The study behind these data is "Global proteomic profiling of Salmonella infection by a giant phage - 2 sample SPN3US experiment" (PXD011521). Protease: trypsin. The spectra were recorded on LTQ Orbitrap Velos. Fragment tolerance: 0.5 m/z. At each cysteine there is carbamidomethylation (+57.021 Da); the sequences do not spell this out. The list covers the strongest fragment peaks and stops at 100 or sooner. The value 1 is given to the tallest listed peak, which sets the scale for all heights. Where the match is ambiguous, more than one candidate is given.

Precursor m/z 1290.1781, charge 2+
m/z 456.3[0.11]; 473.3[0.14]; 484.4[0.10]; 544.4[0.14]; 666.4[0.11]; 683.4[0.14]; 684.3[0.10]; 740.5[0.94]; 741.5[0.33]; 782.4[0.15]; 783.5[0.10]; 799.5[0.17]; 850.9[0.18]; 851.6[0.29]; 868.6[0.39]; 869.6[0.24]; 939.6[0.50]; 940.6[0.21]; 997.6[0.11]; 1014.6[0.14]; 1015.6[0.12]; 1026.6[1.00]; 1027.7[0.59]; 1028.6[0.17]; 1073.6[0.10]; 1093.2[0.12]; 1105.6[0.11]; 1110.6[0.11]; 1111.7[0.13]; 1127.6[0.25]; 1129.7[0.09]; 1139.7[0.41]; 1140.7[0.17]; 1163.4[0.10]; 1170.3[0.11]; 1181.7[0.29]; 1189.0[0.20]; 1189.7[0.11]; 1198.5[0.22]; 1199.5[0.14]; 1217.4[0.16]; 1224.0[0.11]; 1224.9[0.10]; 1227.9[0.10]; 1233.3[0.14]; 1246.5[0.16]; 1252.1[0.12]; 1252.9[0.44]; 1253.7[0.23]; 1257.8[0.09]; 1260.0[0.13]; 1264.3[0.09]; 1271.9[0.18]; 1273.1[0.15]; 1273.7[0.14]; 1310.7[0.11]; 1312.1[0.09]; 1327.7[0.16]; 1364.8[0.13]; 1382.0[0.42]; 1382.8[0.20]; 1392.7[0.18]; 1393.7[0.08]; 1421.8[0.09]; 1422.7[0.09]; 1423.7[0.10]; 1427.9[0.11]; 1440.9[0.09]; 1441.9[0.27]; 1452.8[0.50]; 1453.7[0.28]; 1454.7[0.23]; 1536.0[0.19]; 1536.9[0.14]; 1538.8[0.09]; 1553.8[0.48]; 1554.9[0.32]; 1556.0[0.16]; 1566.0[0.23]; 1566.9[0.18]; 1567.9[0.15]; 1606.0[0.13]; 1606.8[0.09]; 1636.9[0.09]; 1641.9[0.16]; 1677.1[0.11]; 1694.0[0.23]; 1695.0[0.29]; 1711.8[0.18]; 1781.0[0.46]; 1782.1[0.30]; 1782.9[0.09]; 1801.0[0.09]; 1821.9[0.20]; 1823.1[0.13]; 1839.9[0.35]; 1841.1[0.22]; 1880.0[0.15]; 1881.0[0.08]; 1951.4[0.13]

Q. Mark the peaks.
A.
* 544.4 = y_5
* 740.5 = y_7 +PV
* 868.6 = y_8 +Q
* 939.6 = y_9 +A
* 1026.6 = y_10 +S
* 1139.7 = y_11 +L
* 1252.9 = y_12 +L
* 1382.0 = y_13 +E
* 1452.8 = y_14 +A
* 1566.0 = y_15 +L
* 1636.9 = y_16 +A
* 1694.0 = y_17 +G
* 1781.0 = y_18 +S
* 1880.0 = y_19 +V
* 799.5 = b_6
* 1014.6 = b_9 +SGA
* 1127.6 = b_10 +L
* 1198.5 = b_11 +A
* 1327.7 = b_12 +E
* 1440.9 = b_13 +L
* 1553.8 = b_14 +L
* 1839.9 = b_17 +SAQ
* 456.3 = y_4-NH3
* 1364.8 = y_13-NH3
* 683.4 = b_5-NH3
* 782.4 = b_6-NH3
* 997.6 = b_9-NH3
* 1110.6 = b_10-NH3
* 1181.7 = b_11-NH3
* 1310.7 = b_12-NH3
* 1423.7 = b_13-NH3
* 1695.0 = b_16-NH3
* 1821.9 = b_17-H2O
* 473.3 = a_3 or y_4
* 741.5 = y_7 iso1
* 783.5 = b_6-NH3 iso1
* 869.6 = y_8 iso1
* 940.6 = y_9 iso1
* 1027.7 = y_10 iso1
* 1140.7 = y_11 iso1
* 1199.5 = b_11 iso1
* 1253.7 = y_12 iso1
* 1382.8 = y_13 iso1
* 1453.7 = y_14 iso1
* 1554.9 = b_14 iso1
* 1566.9 = y_15 iso1
* 1782.1 = y_18 iso1
* 1823.1 = b_17-H2O iso1
* 1841.1 = b_17 iso1
* 1881.0 = y_19 iso1

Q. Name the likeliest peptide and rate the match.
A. QWWQAVSGALAELLSAQPVAQPTK
Probability: 99%

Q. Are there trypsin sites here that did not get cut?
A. None present.

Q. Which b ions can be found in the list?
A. b6, b9, b10, b11, b12, b13, b14 and b17.

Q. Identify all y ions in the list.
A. y5, y7, y8, y9, y10, y11, y12, y13, y14, y15, y16, y17, y18 and y19.